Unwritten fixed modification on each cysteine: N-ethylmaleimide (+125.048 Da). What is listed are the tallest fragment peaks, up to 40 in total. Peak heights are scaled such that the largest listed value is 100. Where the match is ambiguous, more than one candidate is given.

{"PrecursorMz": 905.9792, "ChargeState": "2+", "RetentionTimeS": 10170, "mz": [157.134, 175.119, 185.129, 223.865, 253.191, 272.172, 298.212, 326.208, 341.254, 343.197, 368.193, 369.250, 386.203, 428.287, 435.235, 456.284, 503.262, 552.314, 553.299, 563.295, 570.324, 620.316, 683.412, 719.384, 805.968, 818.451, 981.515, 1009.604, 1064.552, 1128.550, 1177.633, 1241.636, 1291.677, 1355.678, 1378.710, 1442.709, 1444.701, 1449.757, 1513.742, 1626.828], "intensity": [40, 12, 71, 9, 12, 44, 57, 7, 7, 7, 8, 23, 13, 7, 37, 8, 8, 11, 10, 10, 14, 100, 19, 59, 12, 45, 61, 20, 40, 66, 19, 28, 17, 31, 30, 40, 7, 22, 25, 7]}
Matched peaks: 157.134 (a2), 175.119 (y1), 185.129 (b2), 272.172 (y2), 298.212 (b3), 341.254 (a4), 369.250 (b4), 386.203 (internal IASN), 428.287 (a5), 435.235 (y3), 456.284 (b5), 552.314 (b6-H2O), 553.299 (b6-NH3), 563.295 (y4), 570.324 (b6), 620.316 (y5), 683.412 (b7), 719.384 (y6), 818.451 (y7), 981.515 (y8), 1064.552 (y9-CH4SO), 1128.550 (y9), 1177.633 (y10-CH4SO), 1241.636 (y10), 1291.677 (y11-CH4SO), 1355.678 (y11), 1378.710 (y12-CH4SO), 1442.709 (y12), 1449.757 (y13-CH4SO), 1513.742 (y13), 1626.828 (y14)
Candidate: AIIASNIM[Oxidation]YVVGQYPR (99%)
Mods: oxidation on M8
Elemental formula: C82H131N21O23S
Theoretical neutral mass: 1809.9447 Da
Precursor mass error: -0.5 ppm
Share of listed intensity explained: 91%
Cleavages seen: 14 of 15
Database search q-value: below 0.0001
Source protein: Exportin-1 (emb, Q9TVM2)
Residues: 530-545
Protein's organism: Drosophila melanogaster
Neutral mass: 1809.944 Da
Stretches of unproven order: A1-I2

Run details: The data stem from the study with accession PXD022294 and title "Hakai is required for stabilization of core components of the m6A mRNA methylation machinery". The sample comes from Drosophila melanogaster. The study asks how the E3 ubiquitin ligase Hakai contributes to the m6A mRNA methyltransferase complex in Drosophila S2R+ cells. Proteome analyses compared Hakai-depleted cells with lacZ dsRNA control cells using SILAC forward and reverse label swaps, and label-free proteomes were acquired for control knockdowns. Sample conditions: strain: S2R+; material: cells; genotype: control knockdown (lacZ dsRNA). Digested with trypsin. Spectra from Q Exactive Plus, fragmentation method HCD.